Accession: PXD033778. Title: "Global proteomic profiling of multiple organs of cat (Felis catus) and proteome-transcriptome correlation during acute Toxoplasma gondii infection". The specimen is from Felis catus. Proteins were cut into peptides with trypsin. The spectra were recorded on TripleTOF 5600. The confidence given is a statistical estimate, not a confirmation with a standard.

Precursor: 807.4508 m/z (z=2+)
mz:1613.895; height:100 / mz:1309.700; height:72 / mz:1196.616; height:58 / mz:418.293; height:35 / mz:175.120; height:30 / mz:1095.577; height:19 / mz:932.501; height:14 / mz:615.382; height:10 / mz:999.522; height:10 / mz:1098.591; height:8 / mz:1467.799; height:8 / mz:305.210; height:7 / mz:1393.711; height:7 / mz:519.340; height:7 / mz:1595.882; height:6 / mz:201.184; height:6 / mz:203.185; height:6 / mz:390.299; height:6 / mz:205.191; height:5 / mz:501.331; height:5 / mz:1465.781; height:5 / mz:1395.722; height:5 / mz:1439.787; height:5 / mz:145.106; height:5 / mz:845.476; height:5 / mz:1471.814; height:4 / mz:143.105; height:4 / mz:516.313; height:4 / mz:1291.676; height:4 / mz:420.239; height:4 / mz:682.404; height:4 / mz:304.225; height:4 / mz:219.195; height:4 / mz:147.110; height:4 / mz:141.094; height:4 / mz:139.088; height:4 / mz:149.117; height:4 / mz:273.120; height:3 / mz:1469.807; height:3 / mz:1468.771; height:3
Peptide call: (+304.21)-LTYSTEVLLDR
Chance of being right: 99%
Modified residues: an iTRAQ 8-plex tag on the N-terminus
Chemical formula: C65[13C]7H120N17[15N]O23
Share of listed intensity explained: 66%
Cleavages seen: 7 of 10
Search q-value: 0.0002
Marked peaks:
mz:1613.895; height:100; assignment:parent / mz:1309.700; height:72; assignment:n/a / mz:1196.616; height:58; assignment:y10 / mz:418.293; height:35; assignment:b1 / mz:175.120; height:30; assignment:y1 / mz:1095.577; height:19; assignment:y9 / mz:932.501; height:14; assignment:y8 / mz:615.382; height:10; assignment:y5 / mz:999.522; height:10; assignment:b6 / mz:1098.591; height:8; assignment:b7 / mz:1467.799; height:8; assignment:n/a / mz:305.210; height:7; assignment:tag ion / mz:1393.711; height:7; assignment:n/a / mz:519.340; height:7; assignment:b2 / mz:1595.882; height:6; assignment:n/a / mz:201.184; height:6; assignment:n/a / mz:203.185; height:6; assignment:n/a / mz:390.299; height:6; assignment:a1 / mz:205.191; height:5; assignment:n/a / mz:501.331; height:5; assignment:b2-H2O / mz:1465.781; height:5; assignment:n/a / mz:1395.722; height:5; assignment:n/a / mz:1439.787; height:5; assignment:b10 / mz:145.106; height:5; assignment:n/a / mz:845.476; height:5; assignment:y7 / mz:1471.814; height:4; assignment:n/a / mz:143.105; height:4; assignment:n/a / mz:516.313; height:4; assignment:y4 / mz:1291.676; height:4; assignment:n/a / mz:420.239; height:4; assignment:n/a / mz:682.404; height:4; assignment:b3 / mz:304.225; height:4; assignment:n/a / mz:219.195; height:4; assignment:n/a / mz:147.110; height:4; assignment:n/a / mz:141.094; height:4; assignment:n/a / mz:139.088; height:4; assignment:n/a / mz:149.117; height:4; assignment:n/a / mz:273.120; height:3; assignment:y2-NH3 / mz:1469.807; height:3; assignment:n/a / mz:1468.771; height:3; assignment:n/a